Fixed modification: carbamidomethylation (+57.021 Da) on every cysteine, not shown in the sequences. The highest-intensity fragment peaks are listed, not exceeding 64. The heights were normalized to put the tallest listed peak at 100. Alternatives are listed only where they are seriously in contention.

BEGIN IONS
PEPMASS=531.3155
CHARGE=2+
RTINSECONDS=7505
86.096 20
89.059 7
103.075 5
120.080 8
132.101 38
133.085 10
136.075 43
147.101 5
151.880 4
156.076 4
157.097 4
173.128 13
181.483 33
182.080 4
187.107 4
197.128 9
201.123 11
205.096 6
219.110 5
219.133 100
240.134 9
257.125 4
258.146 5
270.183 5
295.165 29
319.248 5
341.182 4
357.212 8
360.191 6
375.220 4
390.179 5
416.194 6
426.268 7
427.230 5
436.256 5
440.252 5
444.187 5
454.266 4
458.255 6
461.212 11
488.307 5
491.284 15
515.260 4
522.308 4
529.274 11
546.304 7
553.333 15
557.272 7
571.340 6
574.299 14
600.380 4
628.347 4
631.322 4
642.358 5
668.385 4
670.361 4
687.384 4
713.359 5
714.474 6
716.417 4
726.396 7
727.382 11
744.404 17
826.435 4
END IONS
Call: ASVVTLPVYL
Probability: 99%
Alternative assignments: n/a
Modifications: none
Chemical formula: C51H84N10O14
Bonds covered: 7 of 9
Source protein: Cytoplasmic dynein 1 heavy chain 1 (DYNC1H1, Q14204)
Observed mass: 1060.616 Da
Order not shown by the fragments: A1-V3
Peaks accounted for: 132.101 y1 | 295.165 y2 | 491.284 y4 | 258.146 b3 | 357.212 b4 | 458.255 b5 | 571.340 b6 | 668.385 b7 | 240.134 b3-H2O | 440.252 b5-H2O | 553.333 b6-H2O | 522.308 prec-H2O(2+) | 360.191 internal PVY | 86.096 imm L/I | 136.075 imm Y

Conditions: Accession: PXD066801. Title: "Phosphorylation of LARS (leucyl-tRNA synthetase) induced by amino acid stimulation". Biological source: Homo sapiens. Conditions of this sample: strain: HEK293T; material: cells; genotype: overexpression of FLAG-tagged LARS; extract: anti-FLAG affinity purification, in-gel digest of LARS band. Proteins were cut into peptides with trypsin. Instrument: Orbitrap Eclipse.